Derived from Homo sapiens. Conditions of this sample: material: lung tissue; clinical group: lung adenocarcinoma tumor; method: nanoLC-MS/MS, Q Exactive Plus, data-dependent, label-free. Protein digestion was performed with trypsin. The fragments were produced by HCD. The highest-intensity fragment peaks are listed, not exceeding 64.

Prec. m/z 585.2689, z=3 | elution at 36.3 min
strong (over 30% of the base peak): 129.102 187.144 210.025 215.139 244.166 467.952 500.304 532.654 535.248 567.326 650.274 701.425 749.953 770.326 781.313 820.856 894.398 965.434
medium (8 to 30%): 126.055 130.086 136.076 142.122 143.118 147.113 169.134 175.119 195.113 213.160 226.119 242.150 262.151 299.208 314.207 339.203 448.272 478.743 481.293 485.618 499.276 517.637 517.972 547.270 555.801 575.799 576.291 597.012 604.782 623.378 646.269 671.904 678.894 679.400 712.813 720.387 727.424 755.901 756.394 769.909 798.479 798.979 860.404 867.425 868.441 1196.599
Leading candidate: ITDSEDKALMN(deam)GSESR
Assignment confidence: confident
Competing matches: nothing close
Backbone bonds with an ion: 12 of 15
Source protein: Basigin (BSG, P35613)
Residues: 258-273
Taxon: Homo sapiens
Neutral mass: 1752.785 Da
Residues whose order the peaks leave open: S4-E5, G12-E14
Identified fragments: 187.144 = a2; 215.139 = b2; 820.856 = y15^2+; 781.313 = y7; 770.326 = y14^2+; 535.248 = y5; 650.274 = y6; 894.398 = y8; 965.434 = y9; 175.119 = y1; 262.151 = y2; 712.813 = y13^2+; 860.404 = b8; 547.270 = y10^2+; 604.782 = y11^2+